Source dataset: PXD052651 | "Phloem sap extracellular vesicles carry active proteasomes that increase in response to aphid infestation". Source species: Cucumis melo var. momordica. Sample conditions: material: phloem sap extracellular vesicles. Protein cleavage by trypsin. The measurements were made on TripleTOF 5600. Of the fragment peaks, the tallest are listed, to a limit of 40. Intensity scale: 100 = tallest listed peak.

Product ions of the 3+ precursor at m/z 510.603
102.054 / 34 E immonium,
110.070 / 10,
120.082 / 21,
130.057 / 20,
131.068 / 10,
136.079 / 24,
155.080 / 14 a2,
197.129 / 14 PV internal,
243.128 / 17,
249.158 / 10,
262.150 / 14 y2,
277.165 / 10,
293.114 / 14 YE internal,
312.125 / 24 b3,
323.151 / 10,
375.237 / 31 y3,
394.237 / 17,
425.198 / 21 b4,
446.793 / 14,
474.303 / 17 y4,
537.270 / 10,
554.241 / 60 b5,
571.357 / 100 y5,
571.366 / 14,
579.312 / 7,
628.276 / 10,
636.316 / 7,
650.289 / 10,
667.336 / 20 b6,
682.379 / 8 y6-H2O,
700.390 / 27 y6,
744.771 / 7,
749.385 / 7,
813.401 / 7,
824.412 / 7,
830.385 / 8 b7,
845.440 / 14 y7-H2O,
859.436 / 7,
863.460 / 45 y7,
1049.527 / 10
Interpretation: (-17.03)-QAELEIYEPVISR
ID confidence: 90%
Modified residues: cyclisation to pyroglutamate on the N-terminus; Chemical formula: C69H108N16O23; Protein match: Agglutinin domain-containing protein (E5676_scaffold266G001160, A0A5D3DLV4); Position in protein: 283-295